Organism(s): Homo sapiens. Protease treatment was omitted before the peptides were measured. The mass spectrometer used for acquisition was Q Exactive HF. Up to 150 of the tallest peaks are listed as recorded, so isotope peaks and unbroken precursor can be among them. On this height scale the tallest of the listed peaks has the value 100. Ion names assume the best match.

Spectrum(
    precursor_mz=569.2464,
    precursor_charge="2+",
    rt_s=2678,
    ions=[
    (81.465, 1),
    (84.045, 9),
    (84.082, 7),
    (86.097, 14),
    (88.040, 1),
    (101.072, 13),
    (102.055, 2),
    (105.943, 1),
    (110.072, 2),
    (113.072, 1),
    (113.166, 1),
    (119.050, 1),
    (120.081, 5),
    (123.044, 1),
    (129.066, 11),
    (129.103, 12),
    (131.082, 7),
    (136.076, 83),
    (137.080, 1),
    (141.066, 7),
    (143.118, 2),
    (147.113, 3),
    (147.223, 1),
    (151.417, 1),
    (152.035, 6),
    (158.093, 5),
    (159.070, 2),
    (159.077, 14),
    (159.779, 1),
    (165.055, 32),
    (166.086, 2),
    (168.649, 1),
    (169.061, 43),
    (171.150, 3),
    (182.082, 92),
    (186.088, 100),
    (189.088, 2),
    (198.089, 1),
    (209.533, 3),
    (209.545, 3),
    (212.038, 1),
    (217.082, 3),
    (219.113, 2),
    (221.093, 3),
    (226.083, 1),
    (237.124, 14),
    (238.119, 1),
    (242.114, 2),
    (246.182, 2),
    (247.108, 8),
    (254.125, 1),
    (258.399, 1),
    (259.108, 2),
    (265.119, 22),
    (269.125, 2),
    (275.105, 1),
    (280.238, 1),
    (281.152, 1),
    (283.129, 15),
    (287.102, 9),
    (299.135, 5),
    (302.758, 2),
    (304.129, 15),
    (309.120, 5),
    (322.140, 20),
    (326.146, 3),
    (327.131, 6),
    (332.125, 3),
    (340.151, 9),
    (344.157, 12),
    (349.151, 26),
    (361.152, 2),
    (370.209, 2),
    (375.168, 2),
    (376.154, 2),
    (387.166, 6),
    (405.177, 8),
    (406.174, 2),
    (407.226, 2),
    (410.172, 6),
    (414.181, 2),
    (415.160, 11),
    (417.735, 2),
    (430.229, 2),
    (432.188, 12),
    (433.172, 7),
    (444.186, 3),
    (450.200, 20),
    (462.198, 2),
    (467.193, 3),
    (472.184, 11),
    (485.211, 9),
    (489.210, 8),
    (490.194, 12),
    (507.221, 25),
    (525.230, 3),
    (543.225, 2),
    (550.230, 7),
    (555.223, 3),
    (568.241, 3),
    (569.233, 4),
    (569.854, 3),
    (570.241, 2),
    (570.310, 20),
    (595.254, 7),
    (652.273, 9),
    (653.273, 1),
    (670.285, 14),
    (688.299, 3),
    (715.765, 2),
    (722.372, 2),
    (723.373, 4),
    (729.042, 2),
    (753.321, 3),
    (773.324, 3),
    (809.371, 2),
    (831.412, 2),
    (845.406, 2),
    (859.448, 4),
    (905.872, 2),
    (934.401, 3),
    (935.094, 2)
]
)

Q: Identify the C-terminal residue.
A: Y, that is, tyrosine.

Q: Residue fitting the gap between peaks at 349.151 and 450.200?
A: Difference 101.049, in line with threonine (T) (residue mass 101.048).

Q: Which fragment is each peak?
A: 182.08: y(1) +Y, 283.13: y(2) +T, 340.15: y(3) +G, 525.23: y(5) +GQ, 688.30: y(6) +Y, 186.09: b(2) +GQ, 349.15: b(3) +Y, 450.20: b(4) +T, 670.29: b(6) +YG, 265.12: y(2)-H2O, 322.14: y(3)-H2O, 507.22: y(5)-H2O, 934.40: y(8)-H2O, 169.06: b(2)-NH3, 332.13: b(3)-NH3, 432.19: b(4)-H2O, 433.17: b(4)-NH3, 595.25: b(5)-H2O, 652.27: b(6)-H2O, 158.09: a(2), 131.08: int GT-CO, 141.07: int GT-H2O, 159.08: int GT, 221.09: int YG, 344.16: int GQGT, 406.17: int YGQG, 84.05: imm. Q-NH3, 101.07: imm. Q, 136.08: imm. Y, 137.08: imm. Y isotope, 653.27: b(6)-H2O isotope

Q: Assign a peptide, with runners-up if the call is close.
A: GQYTYGQGTY
ID confidence: 99%

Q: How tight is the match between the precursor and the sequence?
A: Theoretical m/z 569.2460; mass error +0.7 ppm.

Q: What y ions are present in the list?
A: y1, y2, y3, y5 and y6.

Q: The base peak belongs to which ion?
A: m/z 186.088 corresponds to b(2), i.e. the first 2 residues (GQ), charge 1+.